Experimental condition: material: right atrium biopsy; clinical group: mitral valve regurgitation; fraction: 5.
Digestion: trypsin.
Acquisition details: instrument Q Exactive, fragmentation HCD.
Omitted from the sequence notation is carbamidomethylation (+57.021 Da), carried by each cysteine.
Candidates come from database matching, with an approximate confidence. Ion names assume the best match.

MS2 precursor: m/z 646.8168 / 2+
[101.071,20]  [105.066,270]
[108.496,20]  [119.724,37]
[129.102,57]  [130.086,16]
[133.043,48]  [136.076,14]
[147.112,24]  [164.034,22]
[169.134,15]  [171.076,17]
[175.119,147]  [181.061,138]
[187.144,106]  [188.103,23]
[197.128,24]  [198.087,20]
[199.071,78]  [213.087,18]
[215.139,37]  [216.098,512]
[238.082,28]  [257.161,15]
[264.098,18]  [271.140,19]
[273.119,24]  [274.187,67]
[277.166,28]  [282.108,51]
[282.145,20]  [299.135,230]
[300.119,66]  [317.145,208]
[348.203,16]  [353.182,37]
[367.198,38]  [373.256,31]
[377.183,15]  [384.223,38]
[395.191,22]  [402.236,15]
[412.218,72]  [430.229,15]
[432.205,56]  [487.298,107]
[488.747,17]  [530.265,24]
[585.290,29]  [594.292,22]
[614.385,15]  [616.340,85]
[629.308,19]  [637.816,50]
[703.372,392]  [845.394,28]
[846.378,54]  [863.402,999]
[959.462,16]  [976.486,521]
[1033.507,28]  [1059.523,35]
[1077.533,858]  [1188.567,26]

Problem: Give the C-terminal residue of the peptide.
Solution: R, that is, arginine.

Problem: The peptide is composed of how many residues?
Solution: It contains 11 residues.

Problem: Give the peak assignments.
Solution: 175.119 -> y(1) +R, 274.187 -> y(2) +V, 373.256 -> y(3) +V, 487.298 -> y(4) +N, 616.340 -> y(5) +E, 703.372 -> y(6) +S, 863.402 -> y(7) +C, 432.205 -> y(7)^2, 976.486 -> y(8) +L, 488.747 -> y(8)^2, 1077.533 -> y(9) +T, 216.098 -> b(2) +SQ, 317.145 -> b(3) +T, 430.229 -> b(4) +L, 257.161 -> y(2)-NH3, 845.394 -> y(7)-H2O, 846.378 -> y(7)-NH3, 959.462 -> y(8)-NH3, 1059.523 -> y(9)-H2O, 530.265 -> y(9)-H2O^2, 1188.567 -> y(10)-NH3, 594.292 -> y(10)-H2O^2, 198.087 -> b(2)-H2O, 199.071 -> b(2)-NH3, 299.135 -> b(3)-H2O, 300.119 -> b(3)-NH3, 412.218 -> b(4)-H2O, 188.103 -> a(2), 402.236 -> a(4), 637.816 -> parent-H2O^2, 187.144 -> internal TL-CO, 197.128 -> internal TL-H2O, 215.139 -> internal TL, 101.071 -> immonium Q, 133.043 -> immonium C(cam)

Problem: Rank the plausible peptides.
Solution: SQTLCSENVVR
Assignment confidence: confident

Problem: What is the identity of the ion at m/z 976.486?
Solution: m/z 976.486 is labelled y(8), which refers to the last 8 residues (LCSENVVR), charge 1+.

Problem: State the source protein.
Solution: A-kinase anchor protein SPHKAP (SPHKAP, Q2M3C7), residues 654 to 664.

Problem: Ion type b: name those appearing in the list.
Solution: b2, b3 and b4.

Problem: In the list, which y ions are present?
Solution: y1, y2, y3, y4, y5, y6, y7, y8 and y9.